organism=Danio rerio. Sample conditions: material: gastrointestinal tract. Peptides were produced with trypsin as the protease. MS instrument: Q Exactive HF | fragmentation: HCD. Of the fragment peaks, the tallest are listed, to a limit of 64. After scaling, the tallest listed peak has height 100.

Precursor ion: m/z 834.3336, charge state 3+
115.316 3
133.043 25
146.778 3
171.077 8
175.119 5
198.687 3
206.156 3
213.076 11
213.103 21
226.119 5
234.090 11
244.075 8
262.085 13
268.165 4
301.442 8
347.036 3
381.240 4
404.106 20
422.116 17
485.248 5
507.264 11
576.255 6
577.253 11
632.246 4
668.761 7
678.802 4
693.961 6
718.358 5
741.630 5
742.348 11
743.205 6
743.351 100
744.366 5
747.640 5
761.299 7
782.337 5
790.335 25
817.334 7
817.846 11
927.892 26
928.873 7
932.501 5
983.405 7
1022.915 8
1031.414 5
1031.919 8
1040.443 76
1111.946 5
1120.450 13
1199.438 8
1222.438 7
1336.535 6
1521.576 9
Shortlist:
1) C[Carbamidomethyl]TC[Carbamidomethyl]PQGYLGQHC[Carbamidomethyl]EQC[Carbamidomethyl]DQGFR (very strong)
Modified residues: carbamidomethylation on C1, carbamidomethylation on C3, carbamidomethylation on C12 and carbamidomethylation on C15 | Theoretical neutral mass: 2499.9777 Da | Precursor error: +0.5 ppm | Explained intensity: 50% | Backbone bonds with an ion: 10 of 19 | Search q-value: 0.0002 | Protein: Laminin subunit gamma-1 (lamc1, Q1LVF0) | Precursor neutral mass: 2499.979 Da | Residues the ladder does not order: C1-T2, P4-Q5, G6-Y7, G9-Q10, C12-Q14, C15-D16, Q17-F19
Fragment matches:
1040.443	y17 2+
927.892	y15 2+
133.043	a1
404.106	b3-H2O
422.116	b3
1120.450	y18 2+
262.085	b2
234.090	a2
817.846	y13 2+
507.264	y4
1521.576	y12
1199.438	y9
1031.919	y17-NH3 2+
244.075	b2-H2O
761.299	y12 2+
668.761	y10 2+
983.405	y16-NH3 2+
693.961	y17 3+
1336.535	y10
1111.946	y18-NH3 2+
782.337	y6
175.119	y1
226.119	internal PQ